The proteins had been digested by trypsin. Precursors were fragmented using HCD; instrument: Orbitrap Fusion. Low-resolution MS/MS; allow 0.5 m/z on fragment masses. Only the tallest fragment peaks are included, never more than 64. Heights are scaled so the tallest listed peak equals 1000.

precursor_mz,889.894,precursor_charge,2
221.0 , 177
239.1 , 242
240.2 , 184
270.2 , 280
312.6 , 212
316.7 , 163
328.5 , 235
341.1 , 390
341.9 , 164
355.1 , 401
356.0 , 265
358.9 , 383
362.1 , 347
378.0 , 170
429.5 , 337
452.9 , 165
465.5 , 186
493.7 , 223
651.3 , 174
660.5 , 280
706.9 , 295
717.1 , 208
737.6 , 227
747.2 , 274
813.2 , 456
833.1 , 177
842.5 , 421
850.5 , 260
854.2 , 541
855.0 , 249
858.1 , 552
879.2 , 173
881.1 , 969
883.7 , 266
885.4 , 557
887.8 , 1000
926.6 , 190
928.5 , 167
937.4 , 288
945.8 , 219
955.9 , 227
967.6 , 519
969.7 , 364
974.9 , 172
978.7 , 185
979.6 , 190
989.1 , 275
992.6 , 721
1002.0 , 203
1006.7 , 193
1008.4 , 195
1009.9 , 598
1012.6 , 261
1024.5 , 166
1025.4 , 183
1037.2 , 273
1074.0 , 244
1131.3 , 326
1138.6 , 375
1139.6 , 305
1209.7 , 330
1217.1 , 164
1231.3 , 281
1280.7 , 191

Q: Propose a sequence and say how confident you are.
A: APGDSAAANSSTGSGADAGSK (confidence 0.99)

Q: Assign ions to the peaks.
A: b4 at 341.1, y4 at 362.1, b10 at 842.5, y10 at 850.5, precursor-H2O++ at 881.1, y11 at 937.4, y12 at 1024.5, y13 at 1138.6, y13 M+1 at 1139.6, y14 at 1209.7, b15 at 1231.3, y15 at 1280.7

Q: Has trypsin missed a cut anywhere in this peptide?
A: Missed sites: 0.

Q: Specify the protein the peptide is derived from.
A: Exopolysaccharide production protein YjbE (BK022_15175, A0A1S1P7Y3), residues 34 to 54.

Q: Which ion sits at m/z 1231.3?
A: The signal at m/z 1231.3 corresponds to b15, namely the first 15 residues (APGDSAAANSSTGSG), charge 1+.

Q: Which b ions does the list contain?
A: b4, b10 and b15.